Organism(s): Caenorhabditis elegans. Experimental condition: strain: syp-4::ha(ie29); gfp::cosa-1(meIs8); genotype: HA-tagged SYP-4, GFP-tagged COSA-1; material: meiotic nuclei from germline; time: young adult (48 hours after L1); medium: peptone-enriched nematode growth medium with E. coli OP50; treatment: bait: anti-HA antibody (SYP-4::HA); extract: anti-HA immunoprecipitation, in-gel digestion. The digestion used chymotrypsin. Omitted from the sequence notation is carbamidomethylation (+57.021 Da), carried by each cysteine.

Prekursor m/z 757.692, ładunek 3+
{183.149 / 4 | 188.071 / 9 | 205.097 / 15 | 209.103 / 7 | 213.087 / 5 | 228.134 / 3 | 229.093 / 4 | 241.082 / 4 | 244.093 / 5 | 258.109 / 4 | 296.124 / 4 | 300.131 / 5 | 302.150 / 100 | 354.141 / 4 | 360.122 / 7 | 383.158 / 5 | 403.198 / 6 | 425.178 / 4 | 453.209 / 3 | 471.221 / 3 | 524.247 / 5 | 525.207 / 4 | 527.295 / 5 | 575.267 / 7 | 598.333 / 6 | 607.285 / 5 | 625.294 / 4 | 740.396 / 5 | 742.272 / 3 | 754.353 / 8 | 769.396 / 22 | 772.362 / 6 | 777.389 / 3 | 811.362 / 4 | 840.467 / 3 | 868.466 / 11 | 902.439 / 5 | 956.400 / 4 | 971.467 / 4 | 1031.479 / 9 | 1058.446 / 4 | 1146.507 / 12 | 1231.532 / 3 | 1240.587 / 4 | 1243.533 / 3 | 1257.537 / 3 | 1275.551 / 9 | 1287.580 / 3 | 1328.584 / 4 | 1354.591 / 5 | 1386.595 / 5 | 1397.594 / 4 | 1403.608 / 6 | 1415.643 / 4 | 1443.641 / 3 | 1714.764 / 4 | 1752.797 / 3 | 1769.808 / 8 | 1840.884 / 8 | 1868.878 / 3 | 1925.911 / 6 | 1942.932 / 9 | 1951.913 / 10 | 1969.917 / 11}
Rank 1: KVNGGAAGGGVQEDEEDRVTPW (almost certain, 99%)
PTMs: none; Formula: C95H147N29O36; Monoisotopic mass: 2270.0564 Da; Organism: Caenorhabditis elegans; Residues whose order the peaks leave open: K1-A6, E16-R18
Peak identities: 205.097 is y1, 302.150 is y2, 403.198 is y3, 902.439 is y7, 1031.479 is y8, 1146.507 is y9, 1275.551 is y10, 1403.608 is y11, 527.295 is b6, 598.333 is b7, 769.396 is b10, 868.466 is b11, 1240.587 is b14, 1769.808 is b18, 1868.878 is b19, 1969.917 is b20, 1257.537 is y10-H2O, 1386.595 is y11-NH3, 1951.913 is b20-H2O, 840.467 is a11, 1840.884 is a19, 228.134 is int. VQ, 229.093 is int. NGG, 258.109 is int. QE, 300.131 is int. NGGA